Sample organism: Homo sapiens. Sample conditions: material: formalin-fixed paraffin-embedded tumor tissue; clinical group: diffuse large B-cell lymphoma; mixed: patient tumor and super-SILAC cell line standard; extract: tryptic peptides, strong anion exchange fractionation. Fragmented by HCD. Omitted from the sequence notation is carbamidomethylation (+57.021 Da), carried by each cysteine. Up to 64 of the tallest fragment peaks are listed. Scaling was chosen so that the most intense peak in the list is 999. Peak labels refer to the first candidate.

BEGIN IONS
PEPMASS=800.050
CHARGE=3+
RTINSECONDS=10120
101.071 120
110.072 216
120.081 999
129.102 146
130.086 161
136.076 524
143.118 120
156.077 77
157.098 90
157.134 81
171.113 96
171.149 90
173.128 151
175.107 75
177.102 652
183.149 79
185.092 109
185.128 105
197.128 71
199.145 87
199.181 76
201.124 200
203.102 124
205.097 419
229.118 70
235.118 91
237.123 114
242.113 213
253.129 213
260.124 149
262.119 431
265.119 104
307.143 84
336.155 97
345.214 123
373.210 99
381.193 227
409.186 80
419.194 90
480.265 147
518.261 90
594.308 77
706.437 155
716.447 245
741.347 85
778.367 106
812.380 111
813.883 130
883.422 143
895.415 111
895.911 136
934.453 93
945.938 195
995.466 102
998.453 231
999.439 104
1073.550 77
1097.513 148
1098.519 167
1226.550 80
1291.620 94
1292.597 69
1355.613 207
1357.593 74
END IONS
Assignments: 156.077 y1 +H, 253.129 y2 +P, 480.265 y4 +AR, 594.308 y5 +N, 741.347 y6 +M(+15.99), 812.380 y7 +A, 883.422 y8 +A, 998.453 y9 +D, 1097.513 y10 +V, 1226.550 y11 +E, 1355.613 y12 +E, 778.367 y14++ +TV, 813.883 y15++ +A, 895.415 y16++ +Y, 945.938 y17++ +T, 995.466 y18++ +V, 205.097 b2 +GF, 262.119 b3 +G, 409.186 b4 +F, 235.118 y2-H2O, 934.453 y9-CH4SO, 177.102 a2, 381.193 a4, 173.128 internal-VT-CO, 201.124 internal-VT, 229.118 internal-VE, 237.123 internal-TY-CO, 265.119 internal-TY, 336.155 internal-TYA, 110.072 imm(H), 120.081 imm(F), 136.076 imm(Y), 895.911 y16++ M+1, 1098.519 y10 M+1
ID: GFGFVTYATVEEVDAAM(+15.99)NARPH (confidence 0.99)
PTMs: oxidation on M17
Formula: C106H156N28O34S
Calculated monoisotopic mass: 2397.1059 Da
Matched intensity: 68%
Residues the ladder does not order: G1-F2, T9-V10, A19-R20